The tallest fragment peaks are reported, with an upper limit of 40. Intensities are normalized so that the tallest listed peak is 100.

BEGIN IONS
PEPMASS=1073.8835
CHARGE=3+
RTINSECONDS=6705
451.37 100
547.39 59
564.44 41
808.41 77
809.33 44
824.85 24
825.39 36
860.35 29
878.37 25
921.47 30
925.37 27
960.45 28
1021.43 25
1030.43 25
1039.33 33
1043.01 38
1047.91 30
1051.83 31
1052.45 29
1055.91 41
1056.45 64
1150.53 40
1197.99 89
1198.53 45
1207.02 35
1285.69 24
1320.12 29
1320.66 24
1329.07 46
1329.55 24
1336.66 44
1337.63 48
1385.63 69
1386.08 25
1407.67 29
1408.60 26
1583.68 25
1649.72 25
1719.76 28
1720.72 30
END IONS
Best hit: [TMTpro]-ELPSLDDDFAQLASEFDTLDELK[TMTpro]
Reliability: 90%
Modified residues: a TMTpro tag on the N-terminus and a TMTpro tag on K23 | Molecular formula: C131[13C]14H225N27[15N]4O50 | Backbone bonds with an ion: 9 of 22 | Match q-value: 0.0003 | Taxon: Streptomyces formicae
Annotation:
451.37	y1
564.44	y2
808.41	y4
921.47	y5
1337.63	y21++
547.39	b2
1336.66	b9
1407.67	b10
825.39	b12++
1719.76	b13
860.35	b13++
1150.53	b18++
1207.02	b19++
1329.07	b21++
1385.63	b22++
1320.12	b21-H2O++ or b21-NH3++
809.33	y4 iso1
1408.60	b10 iso1
1720.72	b13 iso1

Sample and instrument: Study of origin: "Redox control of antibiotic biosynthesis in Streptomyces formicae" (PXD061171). Taxonomy: Streptomyces formicae. Conditions of this sample: material: whole-cell biomass; medium: SFM agar; time: 5 days growth. The digesting enzyme was trypsin. MS/MS on Orbitrap Eclipse, fragmentation by CID. MS2 resolution: low (0.5 m/z tolerance).